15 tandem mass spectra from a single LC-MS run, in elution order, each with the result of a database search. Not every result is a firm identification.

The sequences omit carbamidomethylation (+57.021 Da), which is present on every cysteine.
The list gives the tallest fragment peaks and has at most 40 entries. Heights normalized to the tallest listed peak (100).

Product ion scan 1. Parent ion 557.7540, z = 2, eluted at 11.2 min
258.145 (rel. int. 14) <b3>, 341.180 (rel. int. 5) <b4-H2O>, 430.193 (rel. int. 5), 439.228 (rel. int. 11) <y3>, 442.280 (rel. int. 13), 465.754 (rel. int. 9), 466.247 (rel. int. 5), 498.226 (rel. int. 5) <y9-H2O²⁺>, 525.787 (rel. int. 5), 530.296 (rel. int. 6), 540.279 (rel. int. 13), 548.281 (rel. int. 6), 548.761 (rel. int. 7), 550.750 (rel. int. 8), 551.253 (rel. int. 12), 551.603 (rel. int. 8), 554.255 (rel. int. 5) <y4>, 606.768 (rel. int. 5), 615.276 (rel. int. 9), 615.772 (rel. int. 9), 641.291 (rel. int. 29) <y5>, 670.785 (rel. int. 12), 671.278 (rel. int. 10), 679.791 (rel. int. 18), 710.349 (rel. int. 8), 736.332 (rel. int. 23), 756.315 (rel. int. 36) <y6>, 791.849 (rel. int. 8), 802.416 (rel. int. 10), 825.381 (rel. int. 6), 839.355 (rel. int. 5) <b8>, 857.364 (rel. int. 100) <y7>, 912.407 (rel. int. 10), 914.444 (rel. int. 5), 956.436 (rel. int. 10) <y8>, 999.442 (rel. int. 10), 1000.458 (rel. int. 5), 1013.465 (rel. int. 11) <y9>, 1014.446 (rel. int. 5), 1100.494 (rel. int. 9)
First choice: TGVTDSDYTR (confidence 99%)

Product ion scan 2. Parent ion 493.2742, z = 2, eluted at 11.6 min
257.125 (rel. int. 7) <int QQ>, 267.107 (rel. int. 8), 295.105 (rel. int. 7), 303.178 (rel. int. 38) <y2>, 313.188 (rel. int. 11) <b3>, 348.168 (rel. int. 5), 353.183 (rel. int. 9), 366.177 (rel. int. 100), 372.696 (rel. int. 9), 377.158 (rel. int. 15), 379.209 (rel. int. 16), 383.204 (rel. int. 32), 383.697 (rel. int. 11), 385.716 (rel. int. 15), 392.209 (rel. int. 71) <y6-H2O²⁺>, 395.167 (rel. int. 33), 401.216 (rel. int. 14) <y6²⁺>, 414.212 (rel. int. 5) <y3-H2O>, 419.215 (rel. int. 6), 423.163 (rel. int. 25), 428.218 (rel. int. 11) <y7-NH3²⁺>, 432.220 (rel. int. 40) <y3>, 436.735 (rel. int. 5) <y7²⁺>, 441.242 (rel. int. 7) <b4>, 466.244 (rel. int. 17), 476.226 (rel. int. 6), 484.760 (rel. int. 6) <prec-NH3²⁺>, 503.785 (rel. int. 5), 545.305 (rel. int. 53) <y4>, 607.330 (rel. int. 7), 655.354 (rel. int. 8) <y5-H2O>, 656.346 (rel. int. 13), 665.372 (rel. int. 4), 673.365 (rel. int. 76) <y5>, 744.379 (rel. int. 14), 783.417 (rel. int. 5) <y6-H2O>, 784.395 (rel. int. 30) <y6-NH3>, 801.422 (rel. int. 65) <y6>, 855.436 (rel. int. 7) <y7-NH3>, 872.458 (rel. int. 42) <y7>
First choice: LAQQLEQR (confidence 99%)

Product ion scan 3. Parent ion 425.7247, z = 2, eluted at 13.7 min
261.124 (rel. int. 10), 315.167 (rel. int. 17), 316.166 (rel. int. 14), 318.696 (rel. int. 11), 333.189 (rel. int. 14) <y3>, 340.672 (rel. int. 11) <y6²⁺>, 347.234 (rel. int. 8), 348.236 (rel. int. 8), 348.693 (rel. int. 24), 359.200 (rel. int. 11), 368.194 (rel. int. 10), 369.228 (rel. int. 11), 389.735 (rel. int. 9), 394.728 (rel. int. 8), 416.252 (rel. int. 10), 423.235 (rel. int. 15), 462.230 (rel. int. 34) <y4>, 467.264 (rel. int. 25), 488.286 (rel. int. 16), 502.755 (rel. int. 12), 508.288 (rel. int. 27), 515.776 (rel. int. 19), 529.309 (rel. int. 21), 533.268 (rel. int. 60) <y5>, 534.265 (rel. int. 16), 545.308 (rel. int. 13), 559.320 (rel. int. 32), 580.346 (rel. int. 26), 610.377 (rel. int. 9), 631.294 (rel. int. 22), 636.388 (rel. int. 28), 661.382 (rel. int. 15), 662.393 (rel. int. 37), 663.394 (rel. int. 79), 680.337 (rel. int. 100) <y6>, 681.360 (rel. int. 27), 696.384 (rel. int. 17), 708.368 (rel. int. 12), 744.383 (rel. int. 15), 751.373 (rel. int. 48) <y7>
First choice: VAFAESAR (confidence 99%)

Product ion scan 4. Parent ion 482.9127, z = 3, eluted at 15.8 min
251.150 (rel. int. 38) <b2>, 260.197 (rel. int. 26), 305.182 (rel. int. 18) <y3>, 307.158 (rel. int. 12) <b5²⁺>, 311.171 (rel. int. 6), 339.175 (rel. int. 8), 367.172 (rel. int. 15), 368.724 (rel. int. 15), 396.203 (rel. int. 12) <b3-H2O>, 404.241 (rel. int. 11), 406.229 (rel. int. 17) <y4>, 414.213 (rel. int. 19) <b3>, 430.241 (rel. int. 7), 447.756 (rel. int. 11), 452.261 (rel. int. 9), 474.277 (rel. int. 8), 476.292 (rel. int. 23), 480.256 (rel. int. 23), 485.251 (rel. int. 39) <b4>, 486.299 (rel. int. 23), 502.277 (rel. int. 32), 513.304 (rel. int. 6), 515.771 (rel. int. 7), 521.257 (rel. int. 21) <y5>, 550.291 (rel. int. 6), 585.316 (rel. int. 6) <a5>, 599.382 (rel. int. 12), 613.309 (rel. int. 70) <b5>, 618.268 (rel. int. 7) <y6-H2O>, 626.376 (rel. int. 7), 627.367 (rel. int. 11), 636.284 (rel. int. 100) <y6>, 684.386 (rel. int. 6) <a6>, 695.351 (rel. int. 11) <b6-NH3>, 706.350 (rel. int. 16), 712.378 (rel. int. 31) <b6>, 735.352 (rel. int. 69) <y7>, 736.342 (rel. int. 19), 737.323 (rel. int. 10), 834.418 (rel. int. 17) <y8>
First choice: HIYAQVVDDTTGK (confidence 99%)

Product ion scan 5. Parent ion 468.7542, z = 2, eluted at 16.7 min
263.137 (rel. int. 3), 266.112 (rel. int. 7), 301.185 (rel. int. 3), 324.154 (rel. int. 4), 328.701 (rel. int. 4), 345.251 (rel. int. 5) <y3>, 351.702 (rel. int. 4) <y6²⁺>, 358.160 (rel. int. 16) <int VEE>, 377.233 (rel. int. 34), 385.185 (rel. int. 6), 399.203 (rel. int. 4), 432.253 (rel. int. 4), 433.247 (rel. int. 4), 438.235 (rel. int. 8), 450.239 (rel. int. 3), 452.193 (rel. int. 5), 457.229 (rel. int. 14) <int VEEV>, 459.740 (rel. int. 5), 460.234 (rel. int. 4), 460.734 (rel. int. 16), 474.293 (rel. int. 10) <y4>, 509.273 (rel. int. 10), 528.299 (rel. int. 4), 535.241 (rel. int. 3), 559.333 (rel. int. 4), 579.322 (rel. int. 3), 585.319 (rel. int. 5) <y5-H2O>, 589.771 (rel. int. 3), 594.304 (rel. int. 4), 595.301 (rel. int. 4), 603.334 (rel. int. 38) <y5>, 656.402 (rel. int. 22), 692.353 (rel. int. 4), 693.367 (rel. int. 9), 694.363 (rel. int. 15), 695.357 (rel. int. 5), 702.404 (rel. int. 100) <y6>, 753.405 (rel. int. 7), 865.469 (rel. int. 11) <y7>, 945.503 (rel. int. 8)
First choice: AYVEEVVK (confidence 99%)

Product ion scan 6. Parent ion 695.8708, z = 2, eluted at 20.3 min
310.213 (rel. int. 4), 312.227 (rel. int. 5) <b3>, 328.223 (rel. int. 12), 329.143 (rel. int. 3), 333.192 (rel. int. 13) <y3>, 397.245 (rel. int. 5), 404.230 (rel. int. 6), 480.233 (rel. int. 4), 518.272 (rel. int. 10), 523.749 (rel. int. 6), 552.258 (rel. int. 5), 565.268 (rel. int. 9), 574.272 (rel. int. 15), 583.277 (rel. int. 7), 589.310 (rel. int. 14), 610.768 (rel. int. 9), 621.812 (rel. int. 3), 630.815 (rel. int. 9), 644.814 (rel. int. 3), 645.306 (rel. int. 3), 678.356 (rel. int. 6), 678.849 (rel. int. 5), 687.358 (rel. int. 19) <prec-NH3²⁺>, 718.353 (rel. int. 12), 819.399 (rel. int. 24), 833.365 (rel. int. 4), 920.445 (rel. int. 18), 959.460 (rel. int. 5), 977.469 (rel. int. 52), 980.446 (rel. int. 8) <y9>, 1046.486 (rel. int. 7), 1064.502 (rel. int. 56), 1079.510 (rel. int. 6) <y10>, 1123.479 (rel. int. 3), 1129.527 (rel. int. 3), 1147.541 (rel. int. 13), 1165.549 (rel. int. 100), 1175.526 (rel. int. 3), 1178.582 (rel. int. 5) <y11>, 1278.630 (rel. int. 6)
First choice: VIVVSCTAVESAR (confidence 90%)

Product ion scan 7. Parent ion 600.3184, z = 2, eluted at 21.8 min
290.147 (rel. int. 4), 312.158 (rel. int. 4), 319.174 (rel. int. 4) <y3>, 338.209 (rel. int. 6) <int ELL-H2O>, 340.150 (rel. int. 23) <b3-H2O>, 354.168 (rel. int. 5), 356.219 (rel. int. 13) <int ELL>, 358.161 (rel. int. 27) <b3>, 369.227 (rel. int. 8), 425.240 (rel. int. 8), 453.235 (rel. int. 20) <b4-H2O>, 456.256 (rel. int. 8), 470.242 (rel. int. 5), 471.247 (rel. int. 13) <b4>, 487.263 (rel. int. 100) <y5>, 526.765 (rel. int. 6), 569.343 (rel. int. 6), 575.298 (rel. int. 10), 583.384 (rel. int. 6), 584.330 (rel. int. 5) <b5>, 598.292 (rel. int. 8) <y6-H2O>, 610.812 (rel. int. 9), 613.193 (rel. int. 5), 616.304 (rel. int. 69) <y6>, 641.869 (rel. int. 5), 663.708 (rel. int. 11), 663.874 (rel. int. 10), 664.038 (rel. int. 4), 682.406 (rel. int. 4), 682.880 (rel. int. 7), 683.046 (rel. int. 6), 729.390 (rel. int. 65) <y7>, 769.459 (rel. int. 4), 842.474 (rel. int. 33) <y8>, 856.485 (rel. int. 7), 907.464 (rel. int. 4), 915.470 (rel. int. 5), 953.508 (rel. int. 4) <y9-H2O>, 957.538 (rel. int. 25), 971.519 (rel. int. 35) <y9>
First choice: EVELLEPASGR (confidence 50%); alternatively EVEILEPASGR (confidence 50%)

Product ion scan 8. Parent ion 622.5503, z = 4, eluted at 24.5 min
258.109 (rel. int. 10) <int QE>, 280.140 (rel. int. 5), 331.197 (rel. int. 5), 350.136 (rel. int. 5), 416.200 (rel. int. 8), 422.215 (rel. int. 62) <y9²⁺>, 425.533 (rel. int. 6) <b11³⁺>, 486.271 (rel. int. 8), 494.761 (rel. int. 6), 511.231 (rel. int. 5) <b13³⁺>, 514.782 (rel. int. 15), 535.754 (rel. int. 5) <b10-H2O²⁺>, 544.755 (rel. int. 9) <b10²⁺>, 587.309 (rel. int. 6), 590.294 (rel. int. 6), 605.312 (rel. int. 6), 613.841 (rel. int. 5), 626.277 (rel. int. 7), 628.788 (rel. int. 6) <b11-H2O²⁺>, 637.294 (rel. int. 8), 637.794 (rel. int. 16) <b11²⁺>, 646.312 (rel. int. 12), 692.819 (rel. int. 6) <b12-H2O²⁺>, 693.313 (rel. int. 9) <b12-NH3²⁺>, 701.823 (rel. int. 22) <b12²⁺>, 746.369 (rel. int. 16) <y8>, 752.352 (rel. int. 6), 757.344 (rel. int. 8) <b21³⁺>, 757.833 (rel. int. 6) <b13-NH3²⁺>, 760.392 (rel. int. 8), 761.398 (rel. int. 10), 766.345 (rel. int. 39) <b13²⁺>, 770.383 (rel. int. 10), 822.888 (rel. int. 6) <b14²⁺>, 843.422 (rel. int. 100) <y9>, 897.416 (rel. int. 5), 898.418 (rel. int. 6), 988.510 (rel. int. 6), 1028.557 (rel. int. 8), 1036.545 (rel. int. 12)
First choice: HGEKGTLYDSWQEIPGAEAAEAK (confidence 90%)

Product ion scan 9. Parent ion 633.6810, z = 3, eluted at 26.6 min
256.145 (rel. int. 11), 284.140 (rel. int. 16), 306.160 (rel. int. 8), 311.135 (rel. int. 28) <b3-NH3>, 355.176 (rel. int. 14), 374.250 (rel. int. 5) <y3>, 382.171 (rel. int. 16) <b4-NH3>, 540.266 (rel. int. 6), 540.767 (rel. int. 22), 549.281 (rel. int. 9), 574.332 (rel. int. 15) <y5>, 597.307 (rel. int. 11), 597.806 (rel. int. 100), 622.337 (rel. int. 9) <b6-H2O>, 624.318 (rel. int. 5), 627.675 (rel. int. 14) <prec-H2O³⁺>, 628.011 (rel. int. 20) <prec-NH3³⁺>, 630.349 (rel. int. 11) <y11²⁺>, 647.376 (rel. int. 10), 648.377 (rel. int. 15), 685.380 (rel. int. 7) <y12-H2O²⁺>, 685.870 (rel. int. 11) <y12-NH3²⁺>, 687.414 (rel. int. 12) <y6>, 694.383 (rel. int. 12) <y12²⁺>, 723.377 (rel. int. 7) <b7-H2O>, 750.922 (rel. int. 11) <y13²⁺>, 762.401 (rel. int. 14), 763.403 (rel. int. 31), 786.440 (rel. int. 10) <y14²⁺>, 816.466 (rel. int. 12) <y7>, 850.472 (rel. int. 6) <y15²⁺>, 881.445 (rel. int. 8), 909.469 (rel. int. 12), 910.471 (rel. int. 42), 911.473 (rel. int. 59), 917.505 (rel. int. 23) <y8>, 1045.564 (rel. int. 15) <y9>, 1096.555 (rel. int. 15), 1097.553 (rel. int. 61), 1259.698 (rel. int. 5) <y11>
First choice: QAQALQTLQTELAEAKR (confidence 99%)
Probable second peptide in the scan: APWFDGGATLTK (2+), giving b3 at 355.176; y7 at 647.376; y8 at 762.401; y9 at 909.469

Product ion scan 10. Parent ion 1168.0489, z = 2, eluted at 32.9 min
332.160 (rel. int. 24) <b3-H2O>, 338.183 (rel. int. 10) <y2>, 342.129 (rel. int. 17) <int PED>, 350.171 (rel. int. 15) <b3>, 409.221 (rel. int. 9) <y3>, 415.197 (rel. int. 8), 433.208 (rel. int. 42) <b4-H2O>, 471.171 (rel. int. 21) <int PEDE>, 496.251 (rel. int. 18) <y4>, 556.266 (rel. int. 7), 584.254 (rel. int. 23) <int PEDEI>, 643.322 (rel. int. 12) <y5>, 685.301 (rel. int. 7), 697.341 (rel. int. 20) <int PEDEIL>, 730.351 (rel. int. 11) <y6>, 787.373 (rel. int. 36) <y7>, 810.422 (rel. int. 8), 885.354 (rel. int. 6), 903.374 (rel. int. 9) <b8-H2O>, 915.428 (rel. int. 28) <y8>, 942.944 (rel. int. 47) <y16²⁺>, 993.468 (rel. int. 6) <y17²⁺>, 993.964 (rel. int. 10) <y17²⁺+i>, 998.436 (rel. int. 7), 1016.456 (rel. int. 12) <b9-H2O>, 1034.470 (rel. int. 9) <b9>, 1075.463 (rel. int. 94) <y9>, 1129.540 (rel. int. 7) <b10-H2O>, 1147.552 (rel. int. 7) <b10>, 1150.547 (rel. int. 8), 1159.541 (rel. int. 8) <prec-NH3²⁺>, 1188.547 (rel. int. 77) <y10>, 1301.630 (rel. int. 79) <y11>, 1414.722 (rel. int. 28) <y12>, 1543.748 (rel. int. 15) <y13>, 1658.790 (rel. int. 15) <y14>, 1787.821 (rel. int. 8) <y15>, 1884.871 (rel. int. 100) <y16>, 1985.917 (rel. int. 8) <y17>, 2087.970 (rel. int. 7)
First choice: TFTTPEDEILLCQGSFSAYR (confidence 99%)

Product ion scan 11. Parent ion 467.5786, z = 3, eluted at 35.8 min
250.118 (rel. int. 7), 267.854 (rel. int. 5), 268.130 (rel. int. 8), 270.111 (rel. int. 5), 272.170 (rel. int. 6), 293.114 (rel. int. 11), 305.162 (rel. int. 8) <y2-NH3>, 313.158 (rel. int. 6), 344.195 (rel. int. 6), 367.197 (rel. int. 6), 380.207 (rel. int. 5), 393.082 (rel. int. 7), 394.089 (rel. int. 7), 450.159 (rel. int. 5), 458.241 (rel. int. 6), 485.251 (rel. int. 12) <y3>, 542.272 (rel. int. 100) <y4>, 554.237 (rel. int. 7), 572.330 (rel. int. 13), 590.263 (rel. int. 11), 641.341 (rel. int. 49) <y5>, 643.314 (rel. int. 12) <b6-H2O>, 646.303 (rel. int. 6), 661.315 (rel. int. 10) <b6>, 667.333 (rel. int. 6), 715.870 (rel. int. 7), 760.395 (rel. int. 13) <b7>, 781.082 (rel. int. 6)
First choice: LDFPTSVVGYFR (confidence 90%)

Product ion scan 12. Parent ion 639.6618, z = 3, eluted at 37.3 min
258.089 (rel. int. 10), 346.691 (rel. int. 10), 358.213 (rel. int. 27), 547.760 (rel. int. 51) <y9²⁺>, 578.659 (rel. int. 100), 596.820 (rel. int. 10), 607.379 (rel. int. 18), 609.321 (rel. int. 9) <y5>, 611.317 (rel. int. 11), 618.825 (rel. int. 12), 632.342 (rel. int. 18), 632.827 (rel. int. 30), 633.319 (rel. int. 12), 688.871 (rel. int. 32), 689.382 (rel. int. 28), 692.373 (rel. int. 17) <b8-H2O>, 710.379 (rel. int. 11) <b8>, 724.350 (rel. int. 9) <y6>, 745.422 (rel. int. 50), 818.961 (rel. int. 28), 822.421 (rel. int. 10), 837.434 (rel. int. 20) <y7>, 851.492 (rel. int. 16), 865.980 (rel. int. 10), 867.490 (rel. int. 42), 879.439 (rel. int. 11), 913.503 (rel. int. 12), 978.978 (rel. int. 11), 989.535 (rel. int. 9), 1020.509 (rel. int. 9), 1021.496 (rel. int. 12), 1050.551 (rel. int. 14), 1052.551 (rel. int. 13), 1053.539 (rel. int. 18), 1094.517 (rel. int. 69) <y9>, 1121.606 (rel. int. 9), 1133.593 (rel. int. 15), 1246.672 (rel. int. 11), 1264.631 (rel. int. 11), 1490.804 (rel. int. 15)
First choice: VQAAGPVSLPCLDFMGVR (confidence 90%)

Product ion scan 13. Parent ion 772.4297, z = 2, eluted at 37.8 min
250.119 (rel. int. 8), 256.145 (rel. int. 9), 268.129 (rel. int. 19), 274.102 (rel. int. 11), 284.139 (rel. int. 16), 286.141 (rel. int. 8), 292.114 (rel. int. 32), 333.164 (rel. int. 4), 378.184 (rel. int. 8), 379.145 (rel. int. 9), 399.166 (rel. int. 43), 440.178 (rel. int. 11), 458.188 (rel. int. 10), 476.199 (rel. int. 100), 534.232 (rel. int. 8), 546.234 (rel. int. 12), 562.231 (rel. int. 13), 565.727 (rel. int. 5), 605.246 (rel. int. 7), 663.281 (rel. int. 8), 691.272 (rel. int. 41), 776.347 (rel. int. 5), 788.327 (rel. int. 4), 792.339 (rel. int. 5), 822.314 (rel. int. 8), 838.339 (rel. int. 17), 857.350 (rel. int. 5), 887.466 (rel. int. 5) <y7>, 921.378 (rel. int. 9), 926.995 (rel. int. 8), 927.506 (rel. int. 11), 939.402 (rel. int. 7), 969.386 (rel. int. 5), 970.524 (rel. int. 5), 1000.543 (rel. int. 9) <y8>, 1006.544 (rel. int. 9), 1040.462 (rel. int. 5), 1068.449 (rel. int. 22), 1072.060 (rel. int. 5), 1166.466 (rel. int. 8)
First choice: MLSLVLLDIDHFK (confidence 60%)

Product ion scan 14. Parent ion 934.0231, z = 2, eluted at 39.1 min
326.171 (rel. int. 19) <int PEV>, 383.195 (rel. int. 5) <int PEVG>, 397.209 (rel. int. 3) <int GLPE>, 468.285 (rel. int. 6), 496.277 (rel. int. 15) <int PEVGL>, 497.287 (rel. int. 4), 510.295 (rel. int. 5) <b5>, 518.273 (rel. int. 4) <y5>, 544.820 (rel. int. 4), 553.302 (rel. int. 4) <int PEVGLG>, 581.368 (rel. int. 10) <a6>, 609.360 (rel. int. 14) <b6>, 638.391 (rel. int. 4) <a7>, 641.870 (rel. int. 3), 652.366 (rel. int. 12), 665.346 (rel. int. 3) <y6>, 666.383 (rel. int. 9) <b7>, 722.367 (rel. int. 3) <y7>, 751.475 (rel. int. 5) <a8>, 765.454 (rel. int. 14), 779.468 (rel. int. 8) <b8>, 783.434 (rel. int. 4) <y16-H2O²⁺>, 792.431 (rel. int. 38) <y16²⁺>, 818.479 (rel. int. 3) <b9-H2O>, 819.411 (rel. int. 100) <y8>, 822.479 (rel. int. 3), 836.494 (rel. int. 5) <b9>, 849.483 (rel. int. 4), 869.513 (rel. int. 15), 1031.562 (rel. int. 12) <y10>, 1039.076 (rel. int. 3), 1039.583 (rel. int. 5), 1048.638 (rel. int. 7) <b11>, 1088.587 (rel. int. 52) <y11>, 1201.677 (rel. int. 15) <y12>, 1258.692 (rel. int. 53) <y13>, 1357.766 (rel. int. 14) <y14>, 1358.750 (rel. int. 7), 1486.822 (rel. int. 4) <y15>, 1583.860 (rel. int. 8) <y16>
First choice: LGLPEVGLGVIPGFGGTQR (confidence 99%)

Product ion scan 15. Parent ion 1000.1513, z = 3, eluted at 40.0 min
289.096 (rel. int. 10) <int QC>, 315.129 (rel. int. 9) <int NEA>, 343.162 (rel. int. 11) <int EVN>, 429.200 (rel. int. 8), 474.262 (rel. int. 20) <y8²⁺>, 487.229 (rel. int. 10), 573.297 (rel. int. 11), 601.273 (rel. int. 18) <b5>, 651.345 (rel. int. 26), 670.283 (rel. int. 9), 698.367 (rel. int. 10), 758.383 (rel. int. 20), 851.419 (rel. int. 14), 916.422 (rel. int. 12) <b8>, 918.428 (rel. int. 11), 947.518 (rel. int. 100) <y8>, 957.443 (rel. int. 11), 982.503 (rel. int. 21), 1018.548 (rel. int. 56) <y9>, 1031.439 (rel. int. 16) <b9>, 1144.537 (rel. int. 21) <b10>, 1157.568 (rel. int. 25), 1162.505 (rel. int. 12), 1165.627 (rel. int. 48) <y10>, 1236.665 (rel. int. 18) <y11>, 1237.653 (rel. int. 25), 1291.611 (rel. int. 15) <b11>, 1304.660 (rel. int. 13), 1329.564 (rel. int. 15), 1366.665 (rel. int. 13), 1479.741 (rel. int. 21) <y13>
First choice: AQCQLSDIDLFEVNEAFAPQYLAVEK (confidence 90%)

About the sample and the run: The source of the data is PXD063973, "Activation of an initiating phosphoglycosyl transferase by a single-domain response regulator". Source organism: Myxococcus xanthus DK 1622. Sample conditions: strain: DK1622 background; material: cells. The protease used was trypsin. Run on Orbitrap Exploris 480, fragmented with HCD.